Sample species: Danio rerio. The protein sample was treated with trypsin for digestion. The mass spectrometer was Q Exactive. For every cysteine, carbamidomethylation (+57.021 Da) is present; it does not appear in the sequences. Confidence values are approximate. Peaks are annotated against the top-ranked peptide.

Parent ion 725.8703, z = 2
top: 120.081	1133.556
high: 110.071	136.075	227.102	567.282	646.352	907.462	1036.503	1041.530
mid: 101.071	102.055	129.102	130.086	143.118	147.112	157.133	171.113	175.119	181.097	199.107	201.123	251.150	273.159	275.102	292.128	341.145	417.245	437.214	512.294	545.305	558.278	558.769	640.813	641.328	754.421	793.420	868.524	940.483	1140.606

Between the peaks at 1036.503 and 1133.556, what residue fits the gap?
Measured gap 97.053 versus residue mass 97.053: a match to proline (P).

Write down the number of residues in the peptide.
12 residues long.

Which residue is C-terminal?
Glutamate, written E.

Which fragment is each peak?
417.245 y3 +RLE | 545.305 y4 +Q | 646.352 y5 +T | 793.420 y6 +F | 907.462 y7 +N | 1036.503 y8 +E | 1133.556 y9 +P | 567.282 y9(2+) | 640.813 y10(2+) +F | 171.113 b2 +GL | 558.278 y9-18(2+) | 558.769 y9-17(2+) | 143.118 a2 | 199.107 internal-PE-28 | 227.102 internal-PE | 341.145 internal-PEN | 101.071 immonium Q | 102.055 immonium E | 120.081 immonium F

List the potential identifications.
GLFPENFTQRLE
Probability: 99%
Probable co-eluting peptide: YQTSFDEYVTGEIEHVTR, 3+, precursor 725.34. Ions: 175.119 y1 | 292.128 b2 | 512.294 y4 | 754.421 y6 | 940.483 y8 | 1041.530 y9 | 1140.606 y10